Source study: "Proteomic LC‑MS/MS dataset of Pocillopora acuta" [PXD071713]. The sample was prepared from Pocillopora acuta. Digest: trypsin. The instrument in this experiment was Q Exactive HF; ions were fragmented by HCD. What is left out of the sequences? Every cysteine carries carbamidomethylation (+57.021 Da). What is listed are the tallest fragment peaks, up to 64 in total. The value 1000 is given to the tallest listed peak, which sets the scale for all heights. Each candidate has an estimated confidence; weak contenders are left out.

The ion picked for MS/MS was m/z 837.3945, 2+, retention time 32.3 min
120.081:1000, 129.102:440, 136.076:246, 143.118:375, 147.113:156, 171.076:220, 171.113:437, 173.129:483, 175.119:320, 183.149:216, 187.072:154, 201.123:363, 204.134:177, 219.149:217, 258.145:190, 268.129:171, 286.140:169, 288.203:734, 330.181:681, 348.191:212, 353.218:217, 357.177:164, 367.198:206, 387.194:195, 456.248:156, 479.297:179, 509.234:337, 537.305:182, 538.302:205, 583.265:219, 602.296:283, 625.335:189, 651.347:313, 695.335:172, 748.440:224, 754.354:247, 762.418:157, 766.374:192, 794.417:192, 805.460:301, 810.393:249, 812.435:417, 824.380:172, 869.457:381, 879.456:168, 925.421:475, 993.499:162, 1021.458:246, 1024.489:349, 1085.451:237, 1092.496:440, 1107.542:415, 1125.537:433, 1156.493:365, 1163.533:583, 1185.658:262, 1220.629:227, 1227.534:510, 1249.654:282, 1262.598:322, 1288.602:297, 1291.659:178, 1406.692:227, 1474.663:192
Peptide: LSFVAANM[Oxidation]EYEDIR
Match probability: 0.99
Elemental formula: C73H112N18O25S; Mass error: -1.3 ppm; Bond coverage: 9 of 13; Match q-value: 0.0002; Neutral mass: 1672.774 Da; Residues the ladder does not order: L1-S2, N7-M8, Y10-D12
Annotated peaks: y1 (175.119) | y2 (288.203) | y5 (695.335) | y6 (824.380) | y8 (1085.451) | y9 (1156.493) | y10 (1227.534) | b2 (201.123) | b3 (348.191) | y8-CH4SO (1021.458) | y9-CH4SO (1092.496) | y10-CH4SO (1163.533) | y11-CH4SO (1262.598) | b3-H2O (330.181) | a2 (173.129) | immonium F (120.081) | immonium Y (136.076)